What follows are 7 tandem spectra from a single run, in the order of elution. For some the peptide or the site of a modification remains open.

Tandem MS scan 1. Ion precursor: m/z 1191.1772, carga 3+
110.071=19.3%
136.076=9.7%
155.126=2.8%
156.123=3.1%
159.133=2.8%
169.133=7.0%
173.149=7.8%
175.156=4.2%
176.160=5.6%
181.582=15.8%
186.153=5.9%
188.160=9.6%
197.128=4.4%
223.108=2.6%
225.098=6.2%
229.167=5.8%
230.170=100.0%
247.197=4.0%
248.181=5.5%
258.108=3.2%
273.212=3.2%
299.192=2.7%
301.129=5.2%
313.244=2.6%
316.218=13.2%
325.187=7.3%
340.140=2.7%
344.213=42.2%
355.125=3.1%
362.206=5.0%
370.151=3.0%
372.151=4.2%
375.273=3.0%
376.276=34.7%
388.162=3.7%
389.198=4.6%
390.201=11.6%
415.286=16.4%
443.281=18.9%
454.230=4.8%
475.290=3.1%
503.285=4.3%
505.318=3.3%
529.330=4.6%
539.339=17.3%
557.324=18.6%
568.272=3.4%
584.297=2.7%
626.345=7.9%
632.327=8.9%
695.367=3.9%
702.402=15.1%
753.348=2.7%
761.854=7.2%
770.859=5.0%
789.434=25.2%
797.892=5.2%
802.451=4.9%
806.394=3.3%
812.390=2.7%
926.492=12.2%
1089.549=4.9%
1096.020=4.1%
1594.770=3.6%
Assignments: 230.170 cleaved tag | 344.213 b1 | 376.276 y1 | 789.434 y4 | 110.071 immonium H | 443.281 b2 | 557.324 b3 | 539.339 y2 | 415.286 a2 | 702.402 y3 | 316.218 a1 | 926.492 y5 | 136.076 immonium Y | 626.345 b4-H3PO4 | 325.187 int(PVQ) | 169.133 int(VP-CO) | 225.098 int(HS) | 301.129 int(YH) | 1089.549 y6 | 454.230 int(PVQE) | 529.330 a3 | 197.128 int(VP) | 372.151 int(QEN) | 388.162 int(YHS) | 568.272 int(PVQEN) | 258.108 int(QE) | 370.151 int(YHS-H2O)
Peptide: (+229.16)-NVNS(+79.97)S(+79.97)S(+79.97)NNREMNVPVQENYHSYYK(+229.16)
Match probability: 0.70

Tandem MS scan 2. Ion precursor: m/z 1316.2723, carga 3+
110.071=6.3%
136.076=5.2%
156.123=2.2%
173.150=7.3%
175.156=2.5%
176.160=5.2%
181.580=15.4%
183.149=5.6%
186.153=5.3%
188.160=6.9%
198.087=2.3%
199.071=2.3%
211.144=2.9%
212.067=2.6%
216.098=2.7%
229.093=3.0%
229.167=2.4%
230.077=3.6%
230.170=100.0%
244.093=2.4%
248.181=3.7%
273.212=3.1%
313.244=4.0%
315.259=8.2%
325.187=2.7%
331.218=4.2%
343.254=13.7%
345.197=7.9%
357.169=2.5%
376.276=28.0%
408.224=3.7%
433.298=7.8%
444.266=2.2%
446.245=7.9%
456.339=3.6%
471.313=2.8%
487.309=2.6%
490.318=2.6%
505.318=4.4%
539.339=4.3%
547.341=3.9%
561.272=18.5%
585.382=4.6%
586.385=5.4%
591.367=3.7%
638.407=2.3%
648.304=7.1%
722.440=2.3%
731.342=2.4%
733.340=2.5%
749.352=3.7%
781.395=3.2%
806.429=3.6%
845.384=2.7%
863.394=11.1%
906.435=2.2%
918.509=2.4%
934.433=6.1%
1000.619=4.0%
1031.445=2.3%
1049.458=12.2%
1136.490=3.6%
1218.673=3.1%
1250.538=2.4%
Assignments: 230.170 cleaved tag | 376.276 y1 | 561.272 b3 | 1049.458 b8 | 863.394 b6 | 446.245 b2 | 648.304 b4 | 934.433 b7 | 505.318 y2 | 331.218 b1 | 749.352 b5 | 1136.490 b9 | 845.384 b6-H2O | 325.187 int(PIN) | 487.309 y2-H2O | 731.342 b5-H2O | 1250.538 b10 | 1031.445 b8-H2O | 906.435 a7
Peptide: (+229.16)-TDDSTNADSNNTTIPINTIC(+57.02)EENS(+79.97)S(+79.97)K(+229.16)EK(+229.16) as its M+1 isotope
Match probability: 0.20
Other candidates: (+229.16)-TDDSTNADSNNT(+79.97)TIPINTIC(+57.02)EENS(+79.97)SK(+229.16)EK(+229.16) as its M+1 isotope - 0.10; (+229.16)-TDDSTNADSNNT(+79.97)TIPINTIC(+57.02)EENSS(+79.97)K(+229.16)EK(+229.16) as its M+1 isotope - 0.10; (+229.16)-TDDSTNADSNNTTIPINT(+79.97)IC(+57.02)EENS(+79.97)SK(+229.16)EK(+229.16) as its M+1 isotope - 0.10

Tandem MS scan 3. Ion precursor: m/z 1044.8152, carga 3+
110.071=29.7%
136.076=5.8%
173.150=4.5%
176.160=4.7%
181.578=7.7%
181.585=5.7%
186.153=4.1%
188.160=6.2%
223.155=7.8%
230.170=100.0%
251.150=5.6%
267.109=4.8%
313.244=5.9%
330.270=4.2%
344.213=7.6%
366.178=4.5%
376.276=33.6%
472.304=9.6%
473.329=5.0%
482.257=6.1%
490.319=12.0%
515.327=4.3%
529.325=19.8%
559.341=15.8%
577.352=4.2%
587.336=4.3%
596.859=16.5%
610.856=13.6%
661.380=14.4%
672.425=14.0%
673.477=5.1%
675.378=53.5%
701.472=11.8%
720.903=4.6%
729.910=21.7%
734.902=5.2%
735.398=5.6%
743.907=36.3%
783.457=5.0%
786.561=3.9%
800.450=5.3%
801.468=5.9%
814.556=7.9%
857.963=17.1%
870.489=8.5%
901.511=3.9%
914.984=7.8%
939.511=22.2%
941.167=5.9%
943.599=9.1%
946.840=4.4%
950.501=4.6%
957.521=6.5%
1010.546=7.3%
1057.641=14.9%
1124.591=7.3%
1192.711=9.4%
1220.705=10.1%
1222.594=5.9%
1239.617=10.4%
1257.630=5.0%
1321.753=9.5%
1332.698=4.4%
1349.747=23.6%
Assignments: 230.170 cleaved tag | 675.378 b7^2 | 743.907 b8^2 | 376.276 y1 | 110.071 immonium H | 1349.747 b7 | 529.325 b5^2 | 857.963 b10^2 | 559.341 y3-H3PO4 | 1057.641 b5 | 672.425 y4-H3PO4 | 610.856 b6^2 | 490.319 y2 | 701.472 b2 | 1220.705 b6 | 472.304 b4^2 | 1321.753 a7 | 1192.711 a6 | 943.599 b4 | 814.556 b3 | 914.984 b11^2 | 223.155 int(HI-CO) | 344.213 b1 | 801.468 y5-H3PO4 | 136.076 immonium Y | 251.150 int(HI) | 735.398 b8-NH3^2 | 800.450 b9^2 | 734.902 b8-H2O^2 | 673.477 a2 | 267.109 int(EH) | 950.501 b12^2 | 366.178 int(HID) | 786.561 a3
Peptide: (+229.16)-NK(+229.16)IENYEHIDNAS(+79.97)S(+79.97)EIS(+79.97)NK(+229.16)
Match probability: 0.99
Precursor error: +0.5 ppm; Intensity explained: 71%; Bonds covered: 14 of 18; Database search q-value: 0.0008

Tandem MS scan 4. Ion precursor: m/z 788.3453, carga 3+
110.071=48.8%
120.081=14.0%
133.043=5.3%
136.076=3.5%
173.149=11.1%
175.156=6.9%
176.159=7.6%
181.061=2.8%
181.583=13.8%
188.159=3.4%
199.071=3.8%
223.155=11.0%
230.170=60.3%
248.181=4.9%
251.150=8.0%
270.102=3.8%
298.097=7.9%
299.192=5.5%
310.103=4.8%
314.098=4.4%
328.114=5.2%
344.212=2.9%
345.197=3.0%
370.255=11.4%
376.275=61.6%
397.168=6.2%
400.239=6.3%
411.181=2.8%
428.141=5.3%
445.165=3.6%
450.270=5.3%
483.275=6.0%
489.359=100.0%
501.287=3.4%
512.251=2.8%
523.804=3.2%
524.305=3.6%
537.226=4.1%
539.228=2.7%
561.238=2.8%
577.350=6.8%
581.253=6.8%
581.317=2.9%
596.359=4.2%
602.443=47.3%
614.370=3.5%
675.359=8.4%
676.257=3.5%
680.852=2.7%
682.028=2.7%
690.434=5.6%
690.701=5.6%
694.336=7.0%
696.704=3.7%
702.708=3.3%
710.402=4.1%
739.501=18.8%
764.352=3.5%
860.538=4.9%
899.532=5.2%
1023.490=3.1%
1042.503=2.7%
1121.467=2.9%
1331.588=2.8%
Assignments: 489.359 y2 | 376.275 y1 | 230.170 cleaved tag | 110.071 immonium H | 602.443 y3 | 739.501 y4 | 120.081 immonium F | 370.255 y4^2 | 223.155 int(HI-CO) | 251.150 int(HI) | 298.097 int(C(+57.02)H) | 694.336 b4-H3PO4 | 581.253 b3-H3PO4 | 400.239 b2-H3PO4 | 397.168 b1 | 133.043 immonium C(cam) | 450.270 y5^2 | 899.532 y5 | 270.102 int(C(+57.02)H-CO) | 445.165 int(FC(+57.02)H) | 524.305 y6^2 13C | 523.804 y6^2 | 581.317 y7^2 | 411.181 int(C(+57.02)HI)
Peptide: (+229.16)-S(+79.97)TT(+79.97)LNT(+79.97)DDFC(+57.02)HIIK(+229.16)
Match probability: 0.90
Precursor error: +0.7 ppm; Intensity explained: 71%; Bonds covered: 8 of 13

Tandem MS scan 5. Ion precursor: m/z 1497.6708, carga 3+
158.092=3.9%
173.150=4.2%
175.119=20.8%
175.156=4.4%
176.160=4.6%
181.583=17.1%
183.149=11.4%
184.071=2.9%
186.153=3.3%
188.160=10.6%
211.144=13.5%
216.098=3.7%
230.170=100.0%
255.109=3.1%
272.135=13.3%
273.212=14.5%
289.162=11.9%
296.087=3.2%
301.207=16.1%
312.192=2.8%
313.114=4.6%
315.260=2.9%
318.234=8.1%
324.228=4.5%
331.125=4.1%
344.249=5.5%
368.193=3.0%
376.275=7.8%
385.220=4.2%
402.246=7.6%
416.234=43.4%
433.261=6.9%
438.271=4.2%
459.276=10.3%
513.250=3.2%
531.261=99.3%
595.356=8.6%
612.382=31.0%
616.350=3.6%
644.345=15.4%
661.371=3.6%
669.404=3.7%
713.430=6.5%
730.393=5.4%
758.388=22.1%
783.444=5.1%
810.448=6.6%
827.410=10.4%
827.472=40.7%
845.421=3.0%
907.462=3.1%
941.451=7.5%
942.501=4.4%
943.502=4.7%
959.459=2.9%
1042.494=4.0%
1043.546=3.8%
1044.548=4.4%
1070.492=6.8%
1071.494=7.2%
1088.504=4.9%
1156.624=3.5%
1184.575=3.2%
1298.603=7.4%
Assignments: 230.170 cleaved tag | 531.261 b3 | 416.234 b2 | 827.472 y7 | 612.382 y5 | 758.388 b5 | 175.119 y1 | 301.207 b1 | 644.345 b4 | 273.212 a1 | 211.144 int(PL) | 272.135 y2-NH3 | 289.162 y2 | 183.149 int(PL-CO) | 827.410 b6-H2O | 595.356 y5-NH3 | 402.246 y3 | 941.451 b7-H2O | 1298.603 b10-H2O | 1071.494 b8-H2O 13C | 1070.492 b8-H2O | 810.448 y7-NH3 | 713.430 y6 | 730.393 a5 | 1088.504 b8 | 943.502 y8 13C | 313.114 int(SNE-H2O) | 324.228 int(PLI) | 1044.548 y9 13C | 942.501 y8 | 385.220 y3-NH3 | 438.271 int(PLIN) | 331.125 int(SNE) | 158.092 y1-NH3 | 1043.546 y9 | 216.098 int(NT) | 616.350 a4 | 1156.624 y10 | 513.250 b3-H2O | 845.421 b6 | 959.459 b7 | 312.192 int(TPL)
Peptide: (+229.16)-ADDLNSNELDNT(+79.97)LS(+79.97)VS(+79.97)K(+229.16)TFDDNNNLTDNTPLINR
Match probability: 0.20
Other candidates: (+229.16)-ADDLNSNELDNTLS(+79.97)VS(+79.97)K(+229.16)T(+79.97)FDDNNNLTDNTPLINR - 0.15; (+229.16)-ADDLNSNELDNT(+79.97)LSVS(+79.97)K(+229.16)T(+79.97)FDDNNNLTDNTPLINR - 0.15; (+229.16)-ADDLNSNELDNT(+79.97)LS(+79.97)VSK(+229.16)T(+79.97)FDDNNNLTDNTPLINR - 0.15

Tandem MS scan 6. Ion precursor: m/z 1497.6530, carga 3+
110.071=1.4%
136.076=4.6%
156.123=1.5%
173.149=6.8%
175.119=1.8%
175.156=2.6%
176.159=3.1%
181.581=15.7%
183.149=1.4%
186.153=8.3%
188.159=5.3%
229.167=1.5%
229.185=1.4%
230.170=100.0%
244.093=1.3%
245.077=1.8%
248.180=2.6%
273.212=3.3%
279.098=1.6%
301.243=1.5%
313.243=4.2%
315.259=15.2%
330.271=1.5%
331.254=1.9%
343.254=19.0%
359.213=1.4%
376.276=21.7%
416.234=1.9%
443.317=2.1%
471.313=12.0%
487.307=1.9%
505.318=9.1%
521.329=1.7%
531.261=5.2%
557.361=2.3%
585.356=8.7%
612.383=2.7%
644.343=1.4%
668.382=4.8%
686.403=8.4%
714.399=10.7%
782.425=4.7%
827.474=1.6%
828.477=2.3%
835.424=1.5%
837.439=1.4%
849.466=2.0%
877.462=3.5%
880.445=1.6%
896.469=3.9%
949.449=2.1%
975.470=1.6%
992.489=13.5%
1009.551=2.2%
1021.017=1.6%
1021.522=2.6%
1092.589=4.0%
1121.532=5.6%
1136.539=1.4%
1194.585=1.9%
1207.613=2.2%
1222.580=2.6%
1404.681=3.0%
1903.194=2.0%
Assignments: 230.170 cleaved tag | 376.276 y1 | 343.254 b1 | 315.259 a1 | 992.489 b6 | 471.313 b2 | 714.399 b4 | 505.318 y2 | 585.356 b3 | 686.403 a4 | 1121.532 b7 | 668.382 y3 | 782.425 y4 | 136.076 immonium Y | 1092.589 y7-CH4SO | 896.469 y5 | 877.462 b5 | 1404.681 b10-H3PO4 | 1222.580 b8 | 557.361 a3 | 1009.551 y6 | 1207.613 y8-CH4SO | 443.317 a2 | 849.466 a5 | 1194.585 a8 | 487.307 y2-H2O | 245.077 int(DE) | 521.329 int(K(+229.16)Y) | 975.470 b6-NH3 | 279.098 int(YD) | 244.093 int(NE)
Peptide: (+229.16)-IQNEYDETLS(+79.97)IYS(+79.97)IDDK(+229.16)YS(+79.97)EDDM(+15.99)LNNYEK(+229.16)
Match probability: 0.20
Other candidates: (+229.16)-IQNEYDETLS(+79.97)IY(+79.97)SIDDK(+229.16)YS(+79.97)EDDM(+15.99)LNNYEK(+229.16) - 0.15; (+229.16)-IQNEYDETLS(+79.97)IYSIDDK(+229.16)Y(+79.97)S(+79.97)EDDM(+15.99)LNNYEK(+229.16) - 0.10; (+229.16)-IQNEYDETLS(+79.97)IY(+79.97)S(+79.97)IDDK(+229.16)YSEDDM(+15.99)LNNYEK(+229.16) - 0.10

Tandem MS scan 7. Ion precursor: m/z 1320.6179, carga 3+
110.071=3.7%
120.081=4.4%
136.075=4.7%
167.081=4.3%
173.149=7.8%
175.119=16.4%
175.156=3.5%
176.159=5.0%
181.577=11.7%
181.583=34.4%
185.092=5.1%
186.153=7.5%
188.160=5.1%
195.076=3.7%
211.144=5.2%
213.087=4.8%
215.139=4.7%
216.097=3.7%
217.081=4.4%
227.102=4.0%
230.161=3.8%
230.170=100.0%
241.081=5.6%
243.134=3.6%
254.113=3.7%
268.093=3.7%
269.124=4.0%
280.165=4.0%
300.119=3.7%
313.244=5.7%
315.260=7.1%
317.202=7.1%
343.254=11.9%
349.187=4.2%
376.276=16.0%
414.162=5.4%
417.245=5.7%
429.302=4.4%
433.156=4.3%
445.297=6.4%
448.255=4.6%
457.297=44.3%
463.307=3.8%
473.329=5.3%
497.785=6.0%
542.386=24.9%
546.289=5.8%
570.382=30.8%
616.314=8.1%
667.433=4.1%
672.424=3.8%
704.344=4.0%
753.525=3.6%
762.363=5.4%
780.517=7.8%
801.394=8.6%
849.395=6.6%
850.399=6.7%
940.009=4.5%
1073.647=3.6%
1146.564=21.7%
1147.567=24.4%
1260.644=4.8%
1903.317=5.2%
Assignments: 230.170 cleaved tag | 457.297 b2 | 570.382 b3 | 542.386 a3 | 1147.567 y10 13C | 1146.564 y10 | 175.119 y1 | 343.254 b1 | 780.517 b5 | 315.260 a1 | 850.399 y7 13C | 849.395 y7 | 546.289 y4 | 417.245 y3 | 762.363 y6 | 429.302 a2 | 120.081 immonium F | 433.156 int(SSEE) | 667.433 b4
Peptide: (+229.16)-INIPIFNS(+79.97)QTNTEEDTNNSEELPSLSSEEIER as its M+1 isotope
Match probability: 0.25
Other candidates: (+229.16)-INIPIFNSQTNTEEDTNNS(+79.97)EELPSLSSEEIER as its M+1 isotope - 0.25; (+229.16)-INIPIFNSQTNTEEDT(+79.97)NNSEELPSLSSEEIER as its M+1 isotope - 0.15; (+229.16)-INIPIFNSQTNT(+79.97)EEDTNNSEELPSLSSEEIER as its M+1 isotope - 0.10

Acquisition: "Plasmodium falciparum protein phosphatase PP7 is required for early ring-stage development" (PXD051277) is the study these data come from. organism=Plasmodium falciparum 3D7. Recorded for this sample: strain: 3D7 DiCre PP7-HA:loxP; material: schizonts (saponin-lysed parasite pellet); medium: RPMI 1640 with Albumax II in human erythrocytes; extract: SMOAC phosphopeptide enrichment, basic reversed-phase fractionation; tmt channels: vehicle (DMSO) vs rapamycin-induced PP7 disruption, 5 each; fraction: fraction 4. Enzyme: trypsin. Spectra were acquired by HCD fragmentation; the instrument was Orbitrap Eclipse.